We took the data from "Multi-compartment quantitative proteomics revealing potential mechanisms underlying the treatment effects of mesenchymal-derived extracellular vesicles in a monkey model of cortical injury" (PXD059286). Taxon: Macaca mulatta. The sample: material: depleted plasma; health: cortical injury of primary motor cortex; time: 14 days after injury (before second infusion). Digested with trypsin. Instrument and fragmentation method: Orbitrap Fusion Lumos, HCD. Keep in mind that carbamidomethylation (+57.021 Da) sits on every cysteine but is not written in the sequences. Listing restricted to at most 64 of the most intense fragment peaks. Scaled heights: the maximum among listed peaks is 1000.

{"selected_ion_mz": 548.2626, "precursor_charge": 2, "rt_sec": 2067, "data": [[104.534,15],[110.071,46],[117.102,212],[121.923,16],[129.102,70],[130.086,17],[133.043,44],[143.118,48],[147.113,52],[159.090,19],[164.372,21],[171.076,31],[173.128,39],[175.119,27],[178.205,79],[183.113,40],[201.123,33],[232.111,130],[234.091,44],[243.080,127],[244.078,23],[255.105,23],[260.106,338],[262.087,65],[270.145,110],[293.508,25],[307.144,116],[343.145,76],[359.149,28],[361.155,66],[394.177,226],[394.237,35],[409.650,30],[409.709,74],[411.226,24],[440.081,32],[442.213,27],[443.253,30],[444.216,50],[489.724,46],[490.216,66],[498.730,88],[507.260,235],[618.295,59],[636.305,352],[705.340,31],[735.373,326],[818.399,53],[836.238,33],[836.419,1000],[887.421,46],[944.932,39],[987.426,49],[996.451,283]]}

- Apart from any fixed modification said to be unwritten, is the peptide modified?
  No modification to report.

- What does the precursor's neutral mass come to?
  The m/z less the proton mass (1.00728), all multiplied by 2, is 1094.511 Da.

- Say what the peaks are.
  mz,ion
129.102,y1-H2O
130.086,y1-NH3
133.043,imm. C(cam)
147.113,y1
173.128,int TV-CO
183.113,int TV-H2O
201.123,int TV
232.111,a2
234.091,int CT-CO
244.078,int CT-H2O
260.106,b2
262.087,int CT
307.144,y2
343.145,b3-H2O
361.155,b3
394.177,y3
409.709,y7-H2O 2+
442.213,b4-H2O
443.253,int TVEL
489.724,y8-H2O 2+
490.216,y8-NH3 2+
498.730,y8 2+
507.260,y4
618.295,y5-H2O
636.305,y5
735.373,y6
836.419,y7
996.451,y8

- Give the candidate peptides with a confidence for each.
  VCTVELSCK (confidence 0.99)

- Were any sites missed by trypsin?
  Missed sites: 0.

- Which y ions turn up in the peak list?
  y1, y2, y3, y4, y5, y6, y7 and y8.

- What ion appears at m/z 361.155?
  m/z 361.155 is due to b3, that is, the first 3 residues (VCT), charge 1+.

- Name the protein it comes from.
  Proteoglycan 4 (PRG4, A0A1D5Q058), residues 63 to 71.